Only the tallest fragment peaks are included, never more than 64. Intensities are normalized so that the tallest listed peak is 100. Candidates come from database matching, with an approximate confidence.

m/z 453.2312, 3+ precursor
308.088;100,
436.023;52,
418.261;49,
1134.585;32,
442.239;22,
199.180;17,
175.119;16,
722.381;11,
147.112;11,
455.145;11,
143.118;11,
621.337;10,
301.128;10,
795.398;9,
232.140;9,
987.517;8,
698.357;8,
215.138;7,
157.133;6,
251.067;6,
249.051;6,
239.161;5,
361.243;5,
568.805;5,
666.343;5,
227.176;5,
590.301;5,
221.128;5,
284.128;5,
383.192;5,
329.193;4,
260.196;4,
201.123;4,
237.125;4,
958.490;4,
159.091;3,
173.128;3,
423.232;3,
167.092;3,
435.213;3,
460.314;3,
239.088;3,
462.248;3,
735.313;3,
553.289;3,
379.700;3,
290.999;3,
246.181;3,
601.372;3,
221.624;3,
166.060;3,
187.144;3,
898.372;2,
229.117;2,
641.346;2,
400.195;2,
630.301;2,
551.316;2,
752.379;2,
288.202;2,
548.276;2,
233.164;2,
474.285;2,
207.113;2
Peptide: VYHYGDYVTLK (prob. 90%)
Modified residues: none
Molecular formula: C65H92N14O18
Matched intensity: 7%
Protein's organism: Homo sapiens
Residues whose order the peaks leave open: V1-Y2, Y4-D6
Peaks accounted for:
308.088;100 = unknown,
436.023;52 = unknown,
418.261;49 = unknown,
1134.585;32 = unknown,
442.239;22 = unknown,
199.180;17 = unknown,
175.119;16 = unknown,
722.381;11 = unknown,
147.112;11 = y1,
455.145;11 = unknown,
143.118;11 = unknown,
621.337;10 = unknown,
301.128;10 = unknown,
795.398;9 = unknown,
232.140;9 = unknown,
987.517;8 = unknown,
698.357;8 = unknown,
215.138;7 = unknown,
157.133;6 = unknown,
251.067;6 = unknown,
249.051;6 = unknown,
239.161;5 = unknown,
361.243;5 = y3,
568.805;5 = unknown,
666.343;5 = unknown,
227.176;5 = unknown,
590.301;5 = unknown,
221.128;5 = unknown,
284.128;5 = unknown,
383.192;5 = unknown,
329.193;4 = unknown,
260.196;4 = y2,
201.123;4 = unknown,
237.125;4 = unknown,
958.490;4 = y8,
159.091;3 = unknown,
173.128;3 = unknown,
423.232;3 = unknown,
167.092;3 = unknown,
435.213;3 = unknown,
460.314;3 = y4,
239.088;3 = unknown,
462.248;3 = unknown,
735.313;3 = b6,
553.289;3 = unknown,
379.700;3 = unknown,
290.999;3 = unknown,
246.181;3 = unknown,
601.372;3 = unknown,
221.624;3 = unknown,
166.060;3 = unknown,
187.144;3 = unknown,
898.372;2 = b7,
229.117;2 = unknown,
641.346;2 = unknown,
400.195;2 = b3,
630.301;2 = unknown,
551.316;2 = unknown,
752.379;2 = unknown,
288.202;2 = unknown,
548.276;2 = y9^2,
233.164;2 = unknown,
474.285;2 = unknown,
207.113;2 = unknown

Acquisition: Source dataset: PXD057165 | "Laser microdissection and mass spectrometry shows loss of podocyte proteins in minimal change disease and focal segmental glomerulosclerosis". The biological material was derived from Homo sapiens. Sample details: material: kidney glomeruli (laser-microdissected, FFPE biopsy); clinical group: control (time zero kidney transplant). The protease used was trypsin. The mass spectrometer used for acquisition was Q Exactive.